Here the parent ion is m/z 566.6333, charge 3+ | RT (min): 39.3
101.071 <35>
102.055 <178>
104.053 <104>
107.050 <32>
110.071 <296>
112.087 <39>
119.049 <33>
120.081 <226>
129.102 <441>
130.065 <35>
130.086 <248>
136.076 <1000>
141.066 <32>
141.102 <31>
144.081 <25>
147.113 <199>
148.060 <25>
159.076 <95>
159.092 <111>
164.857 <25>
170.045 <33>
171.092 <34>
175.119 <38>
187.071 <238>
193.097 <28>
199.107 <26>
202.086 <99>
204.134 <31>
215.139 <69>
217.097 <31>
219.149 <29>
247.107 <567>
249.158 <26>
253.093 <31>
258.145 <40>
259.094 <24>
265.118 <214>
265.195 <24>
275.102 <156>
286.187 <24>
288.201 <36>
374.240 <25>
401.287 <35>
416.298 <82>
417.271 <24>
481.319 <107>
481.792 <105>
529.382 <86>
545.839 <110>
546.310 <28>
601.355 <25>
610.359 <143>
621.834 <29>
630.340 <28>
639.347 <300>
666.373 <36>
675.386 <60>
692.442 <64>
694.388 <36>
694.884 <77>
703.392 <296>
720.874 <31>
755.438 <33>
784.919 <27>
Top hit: EYGEEERLYIIRK
Assignment confidence: 99%
Runners-up: n/a
Modifications: none | Theoretical neutral mass: 1696.8784 Da | Mass error: -0.2 ppm | Matched intensity: 58% | Bonds covered: 9 of 12
Fragment annotation: 147.11 is y(1) +K | 416.30 is y(3) +IR | 529.38 is y(4) +I | 265.20 is y(4)^2 | 692.44 is y(5) +Y | 481.32 is y(7)^2 +RL | 545.84 is y(8)^2 +E | 610.36 is y(9)^2 +E | 703.39 is y(11)^2 +GE | 784.92 is y(12)^2 +Y | 129.10 is y(1)-18 | 130.09 is y(1)-17 | 286.19 is y(2)-17 | 601.36 is y(9)-18^2 | 666.37 is y(10)-17^2 | 694.39 is y(11)-18^2 | 694.88 is y(11)-17^2 | 275.10 is b(2)-18 | 102.06 is a(1) | 265.12 is a(2) | 159.08 is int(GE-28) | 187.07 is int(GE) | 259.09 is int(EE) | 112.09 is imm R-17 | 136.08 is imm Y

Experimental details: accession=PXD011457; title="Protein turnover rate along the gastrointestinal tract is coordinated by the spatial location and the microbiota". This sample is of Mus musculus origin. Recorded for this sample: fraction: SAX fraction pH 3. The proteins were cleaved with trypsin. The fragments were produced by HCD.